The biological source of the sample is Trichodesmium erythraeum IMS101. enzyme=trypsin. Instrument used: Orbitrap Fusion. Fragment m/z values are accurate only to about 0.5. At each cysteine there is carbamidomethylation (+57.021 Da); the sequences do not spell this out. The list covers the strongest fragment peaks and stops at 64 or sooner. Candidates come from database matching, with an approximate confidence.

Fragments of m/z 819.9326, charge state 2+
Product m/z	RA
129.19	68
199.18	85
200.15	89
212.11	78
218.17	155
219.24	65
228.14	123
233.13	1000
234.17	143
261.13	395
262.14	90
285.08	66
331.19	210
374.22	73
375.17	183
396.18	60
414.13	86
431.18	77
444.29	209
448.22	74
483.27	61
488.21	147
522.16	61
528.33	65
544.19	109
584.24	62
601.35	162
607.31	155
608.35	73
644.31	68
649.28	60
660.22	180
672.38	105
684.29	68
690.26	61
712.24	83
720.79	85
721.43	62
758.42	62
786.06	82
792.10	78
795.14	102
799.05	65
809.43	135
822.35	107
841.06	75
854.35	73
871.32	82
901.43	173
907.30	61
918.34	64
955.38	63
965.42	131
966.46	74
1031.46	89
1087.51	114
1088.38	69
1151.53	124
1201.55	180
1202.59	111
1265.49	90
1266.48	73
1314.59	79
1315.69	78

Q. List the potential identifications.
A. FILNGEM[Oxidation]PNYLLAK 99%

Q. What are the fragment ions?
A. y(1)-H2O 129.19 | y(2)-H2O 200.15 | y(2) 218.17 | a(2) 233.13 | b(2) 261.13 | y(3) 331.19 | b(3) 374.22 | y(4) 444.29 | y(8)^2 483.27 | b(4) 488.21 | b(5)-NH3 528.33 | y(5) 607.31 | y(5)+i 608.35 | y(6) 721.43 | b(8)-NH3 901.43 | b(8) 918.34 | y(8) 965.42 | y(8)+i 966.46 | y(10) 1151.53 | y(11) 1265.49 | y(11)+i 1266.48

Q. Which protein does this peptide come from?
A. Homoaconitate hydratase family protein (Tery_2728, Q111B2), residues 175 to 188.